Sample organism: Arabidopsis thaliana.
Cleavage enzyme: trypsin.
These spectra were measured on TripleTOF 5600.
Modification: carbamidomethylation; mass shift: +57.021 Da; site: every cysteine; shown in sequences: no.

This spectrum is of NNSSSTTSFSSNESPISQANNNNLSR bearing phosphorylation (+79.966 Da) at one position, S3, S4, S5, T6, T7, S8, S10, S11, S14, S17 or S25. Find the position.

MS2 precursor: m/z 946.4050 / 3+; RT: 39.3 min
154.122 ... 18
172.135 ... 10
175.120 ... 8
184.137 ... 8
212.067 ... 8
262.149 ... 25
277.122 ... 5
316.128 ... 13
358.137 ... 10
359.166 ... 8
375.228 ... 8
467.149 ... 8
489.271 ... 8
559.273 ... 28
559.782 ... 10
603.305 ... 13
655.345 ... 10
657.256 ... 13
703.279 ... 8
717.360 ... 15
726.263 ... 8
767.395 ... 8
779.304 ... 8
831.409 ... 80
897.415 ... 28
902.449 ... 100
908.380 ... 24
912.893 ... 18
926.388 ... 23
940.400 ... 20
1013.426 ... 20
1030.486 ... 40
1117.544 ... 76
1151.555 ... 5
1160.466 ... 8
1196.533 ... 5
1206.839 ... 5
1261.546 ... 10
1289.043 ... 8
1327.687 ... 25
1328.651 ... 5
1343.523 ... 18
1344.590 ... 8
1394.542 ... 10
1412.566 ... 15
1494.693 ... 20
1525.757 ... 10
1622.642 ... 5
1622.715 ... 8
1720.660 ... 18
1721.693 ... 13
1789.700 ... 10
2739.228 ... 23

The signal assigned to b13 at 1343.523 and y13 at 1494.693 is compatible with S14 and not with S11. Placement on S14 fits y10 2+ at 559.273, y10 at 1117.544 and y12 at 1327.687; placement on S17 does not. When tested against y16 2+ at 912.893, b10 at 1013.426 and y13 at 1494.693, the placement at S14 holds and the placement at S10 does not. Site = S14; peptide = NNSSSTTSFSSNES(+79.97)PISQANNNNLSR.

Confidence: very likely
Lower-ranked matches: NNSSSTTSFSS(+79.97)NESPISQANNNNLSR (long shot)
Identified fragments for the leading candidate: {"902.449": "y8", "831.409": "y7", "1117.544": "y10", "1030.486": "y9", "559.273": "y10 2+", "262.149": "y2", "1327.687": "y12", "908.380": "b9-H2O", "926.388": "b9", "940.400": "precursor-H2O 3+", "1013.426": "b10", "1494.693": "y13", "912.893": "y16 2+", "1343.523": "b13", "1720.660": "b16", "717.360": "y6", "1412.566": "b14-H3PO4", "316.128": "b3", "1525.757": "y14-H3PO4", "655.345": "y12-H2O 2+", "1261.546": "y23 2+", "1789.700": "b17-H2O", "175.120": "y1", "212.067": "b2-NH3", "375.228": "y3", "489.271": "y4", "779.304": "b8", "1622.715": "b16-H3PO4"}